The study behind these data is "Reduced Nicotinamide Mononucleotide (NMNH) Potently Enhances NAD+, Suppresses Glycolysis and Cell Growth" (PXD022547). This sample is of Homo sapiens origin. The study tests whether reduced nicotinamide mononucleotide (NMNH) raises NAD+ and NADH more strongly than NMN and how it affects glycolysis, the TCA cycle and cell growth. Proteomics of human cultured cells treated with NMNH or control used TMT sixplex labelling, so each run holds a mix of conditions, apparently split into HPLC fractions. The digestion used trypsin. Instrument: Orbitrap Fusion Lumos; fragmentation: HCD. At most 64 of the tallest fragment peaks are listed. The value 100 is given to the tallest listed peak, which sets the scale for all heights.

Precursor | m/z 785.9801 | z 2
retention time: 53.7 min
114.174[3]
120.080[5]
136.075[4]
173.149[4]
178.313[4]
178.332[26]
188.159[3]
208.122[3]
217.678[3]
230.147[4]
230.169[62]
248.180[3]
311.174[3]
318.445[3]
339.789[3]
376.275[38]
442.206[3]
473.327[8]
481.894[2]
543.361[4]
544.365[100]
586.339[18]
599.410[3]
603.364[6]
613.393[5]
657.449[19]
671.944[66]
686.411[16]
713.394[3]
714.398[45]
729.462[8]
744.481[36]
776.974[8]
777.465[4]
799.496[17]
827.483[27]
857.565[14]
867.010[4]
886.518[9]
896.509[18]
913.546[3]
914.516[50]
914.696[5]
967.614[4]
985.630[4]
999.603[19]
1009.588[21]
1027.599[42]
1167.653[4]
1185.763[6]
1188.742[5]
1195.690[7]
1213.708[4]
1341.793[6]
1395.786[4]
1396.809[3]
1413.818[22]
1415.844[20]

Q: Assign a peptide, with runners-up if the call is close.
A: (+42.01)-ADK(+229.16)QISLPAK(+229.16) - confident

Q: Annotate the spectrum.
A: 230.169 = tag ion | 376.275 = y(1) | 544.365 = y(3) | 586.339 = b(3) | 599.410 = internal K(+229.16)QI | 657.449 = y(4) | 671.944 = y(8)++ | 714.398 = b(4) | 729.462 = y(9)++ | 744.481 = y(5) | 776.974 = prec-H2O++ | 777.465 = prec-NH3++ | 827.483 = b(5) | 857.565 = y(6) | 886.518 = a(6) | 896.509 = b(6)-H2O | 914.516 = b(6) | 967.614 = y(7)-H2O | 985.630 = y(7) | 999.603 = a(7) | 1009.588 = b(7)-H2O | 1027.599 = b(7) | 1195.690 = b(9)

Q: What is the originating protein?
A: Mitochondrial glutamate carrier 1 (SLC25A22, Q9H936), residues 2 to 11.

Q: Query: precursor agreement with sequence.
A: The theoretical value, m/z 785.9821, yields a relative error of -2.5 ppm.